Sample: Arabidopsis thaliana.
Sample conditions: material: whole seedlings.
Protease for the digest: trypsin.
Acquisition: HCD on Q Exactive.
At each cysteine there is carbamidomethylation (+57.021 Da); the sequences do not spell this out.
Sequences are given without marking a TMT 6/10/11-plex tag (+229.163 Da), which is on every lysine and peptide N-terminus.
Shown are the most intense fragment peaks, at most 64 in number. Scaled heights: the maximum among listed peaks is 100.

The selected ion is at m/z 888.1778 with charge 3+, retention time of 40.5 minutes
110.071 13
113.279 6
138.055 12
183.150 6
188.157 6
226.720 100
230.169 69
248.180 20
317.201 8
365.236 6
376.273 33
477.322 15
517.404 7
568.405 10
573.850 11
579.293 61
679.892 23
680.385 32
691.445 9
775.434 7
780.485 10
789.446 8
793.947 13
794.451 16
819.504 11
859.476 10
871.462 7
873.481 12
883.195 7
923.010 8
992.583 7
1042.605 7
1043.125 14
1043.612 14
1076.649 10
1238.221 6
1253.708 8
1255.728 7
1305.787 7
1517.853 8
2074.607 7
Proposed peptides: {"SFDPIKPDIDSAVQTLTK": 0.99}
Elemental formula: C112[13C]12H203N24[15N]3O36; Calculated mass: 2661.5198 Da; Error: -3.1 ppm; Bonds covered: 10 of 17; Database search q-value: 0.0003; Measured neutral mass: 2661.512 Da; Stretches of unproven order: F2-D3, P4-I5, P7-D8, I9-D10, S11-V13, T15-L16
Fragment assignments: 230.17 tag ion, 317.20 b1, 376.27 y1, 477.32 y2, 568.41 internal PIK, 573.85 b6++, 579.29 b3, 679.89 b8++, 680.39 b8++ 13C, 691.45 y4, 780.49 internal PIKPD, 789.45 b5, 793.95 b10++, 794.45 b10++ 13C, 819.50 y5, 1042.61 y15++, 1076.65 y8